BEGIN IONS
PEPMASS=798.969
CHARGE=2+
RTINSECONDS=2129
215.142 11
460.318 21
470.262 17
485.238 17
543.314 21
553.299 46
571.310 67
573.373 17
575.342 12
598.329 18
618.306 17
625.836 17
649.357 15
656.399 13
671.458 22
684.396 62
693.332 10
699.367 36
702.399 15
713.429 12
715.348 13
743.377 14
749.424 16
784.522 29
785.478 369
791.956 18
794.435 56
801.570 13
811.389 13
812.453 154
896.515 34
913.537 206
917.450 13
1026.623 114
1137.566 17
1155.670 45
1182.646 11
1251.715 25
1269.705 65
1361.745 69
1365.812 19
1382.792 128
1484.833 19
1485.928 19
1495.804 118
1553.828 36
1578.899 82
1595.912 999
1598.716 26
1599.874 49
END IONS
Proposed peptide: ITINELQPIDSIIK
Probability: 99%
PTMs: none | Formula: C72H125N17O23 | Explained intensity: 43% | Bond coverage: 8 of 13 | Protein's organism: Phytophthora nicotianae | Precursor neutral mass: 1595.923 Da
Fragment matches: 785.478 [y7], 913.537 [y8], 812.453 [b7], 1382.792 [y12], 1026.623 [y9], 571.310 [b5], 1269.705 [y11], 684.396 [b6], 553.299 [b5-H2O], 1155.670 [y10], 896.515 [y8-NH3], 543.314 [a5], 460.318 [y4], 485.238 [int NELQ], 470.262 [int INEL], 656.399 [a6], 575.342 [y5], 215.142 [b2]

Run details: Sample origin: Phytophthora nicotianae. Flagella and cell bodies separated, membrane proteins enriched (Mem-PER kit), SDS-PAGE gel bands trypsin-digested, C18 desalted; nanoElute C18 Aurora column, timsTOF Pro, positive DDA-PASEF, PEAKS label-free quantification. Protein cleavage by trypsin. Source instrument: timsTOF Pro.